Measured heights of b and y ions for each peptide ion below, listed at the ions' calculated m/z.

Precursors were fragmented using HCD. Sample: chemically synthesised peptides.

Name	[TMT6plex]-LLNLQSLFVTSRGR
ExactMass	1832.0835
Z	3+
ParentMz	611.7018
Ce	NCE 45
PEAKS
175.119=10 y(1)
232.140=9 y(2)
288.664=1 y(5)++
338.198=2 y(6)++
343.254=37 b(1)
388.242=1 y(3)
411.733=3 y(7)++
456.338=36 b(2)
468.275=1 y(8)++
475.274=3 y(4)
511.791=1 y(9)++
570.381=100 b(3)
575.820=1 y(10)++
576.321=6 y(5)
632.362=1 y(11)++
675.390=5 y(6)
683.465=25 b(4)
689.383=2 y(12)++
745.926=2 y(13)++
811.524=12 b(5)
822.458=6 y(7)
898.556=10 b(6)
935.542=2 y(8)
1011.640=1 b(7)
1022.574=3 y(9)
1150.633=2 y(10)
$$$$

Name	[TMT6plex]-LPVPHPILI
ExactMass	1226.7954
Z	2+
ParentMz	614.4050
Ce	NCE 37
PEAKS
245.186=16 y(2)
343.254=31 b(1)
358.270=2 y(3)
387.247=88 b(5)++
435.774=18 b(6)++
440.307=6 b(2)
455.323=17 y(4)
492.316=26 b(7)++
539.375=100 b(3)
548.858=6 b(8)++
636.428=8 b(4)
689.434=3 y(6)
773.487=54 b(5)
885.556=3 y(8)
$$$$

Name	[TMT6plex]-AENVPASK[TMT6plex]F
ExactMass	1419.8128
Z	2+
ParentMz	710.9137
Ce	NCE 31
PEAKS
301.207=12 b(1)
430.250=14 b(2)
523.344=5 y(2)
544.293=36 b(3)
610.376=8 y(3)
628.374=15 b(8)++
643.361=54 b(4)
681.413=4 y(4)
778.466=100 y(5)
811.451=6 b(6)
877.534=11 y(6)
898.483=4 b(7)
991.577=13 y(7)
1120.620=11 y(8)
$$$$

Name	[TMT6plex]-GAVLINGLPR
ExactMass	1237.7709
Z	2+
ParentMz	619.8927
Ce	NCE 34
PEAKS
175.119=28 y(1)
272.172=57 y(2)
287.192=25 b(1)
358.229=48 b(2)
385.256=8 y(3)
442.277=15 y(4)
457.297=66 b(3)
556.320=23 y(5)
570.381=97 b(4)
669.404=30 y(6)
683.465=56 b(5)
782.488=38 y(7)
797.508=26 b(6)
854.530=100 b(7)
881.557=30 y(8)
952.594=18 y(9)
967.614=72 b(8)
$$$$

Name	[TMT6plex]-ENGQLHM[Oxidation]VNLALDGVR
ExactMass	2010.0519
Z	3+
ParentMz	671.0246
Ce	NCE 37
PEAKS
175.119=27 y(1)
274.187=1 y(2)
331.209=96 y(3)
359.213=11 b(1)
446.236=9 y(4)
454.743=62 b(6)++
473.256=7 b(2)
528.261=20 b(7)++
530.277=14 b(3)
559.320=10 y(5)
577.795=3 b(8)++
620.827=4 y(11)++
630.357=41 y(6)
634.816=8 b(9)++
658.336=100 b(4)
677.369=1 y(12)++
691.358=4 b(10)++
726.877=2 b(11)++
743.441=32 y(7)
771.420=87 b(5)
857.484=30 y(8)
869.443=3 b(14)++
908.479=6 b(6)
956.552=28 y(9)
1103.588=3 y(10)
$$$$

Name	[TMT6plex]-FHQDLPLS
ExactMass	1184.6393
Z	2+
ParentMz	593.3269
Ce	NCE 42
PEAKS
110.071=6 imm. H
219.134=4 y(2)
316.187=8 y(3)
377.239=18 b(1)
379.195=100 b(4)++
429.271=2 y(4)
435.737=5 b(5)++
484.264=2 b(6)++
514.298=28 b(2)
642.356=5 b(3)
757.383=42 b(4)
870.467=3 b(5)
$$$$

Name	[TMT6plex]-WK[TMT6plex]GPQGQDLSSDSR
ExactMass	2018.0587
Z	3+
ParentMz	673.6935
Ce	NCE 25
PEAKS
175.119=1 y(1)
262.151=57 y(2)
387.257=2 b(2)++
415.768=2 b(3)++
416.250=1 b(1)
528.324=3 b(5)++
556.834=1 b(6)++
620.864=2 b(7)++
664.326=7 y(6)
678.377=16 b(8)++
734.919=4 b(9)++
778.435=2 b(10)++
779.353=1 y(7)
802.416=3 y(13)++
879.465=100 b(12)++
922.981=3 b(13)++
964.433=1 y(9)
1246.566=1 y(12)
$$$$

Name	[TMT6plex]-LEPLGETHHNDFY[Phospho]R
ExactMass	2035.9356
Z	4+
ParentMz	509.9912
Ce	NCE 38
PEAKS
175.119=7 y(1)
343.254=26 b(1)
418.149=3 y(2)
466.177=13 y(6)++
472.297=100 b(2)
534.706=14 y(7)++
565.217=10 y(3)
569.350=21 b(3)
585.230=9 y(8)++
678.262=32 y(10)++
680.244=6 y(4)
682.434=3 b(4)
734.804=8 y(11)++
739.455=2 b(5)
794.287=13 y(5)
931.346=18 y(6)
1068.405=2 y(7)
$$$$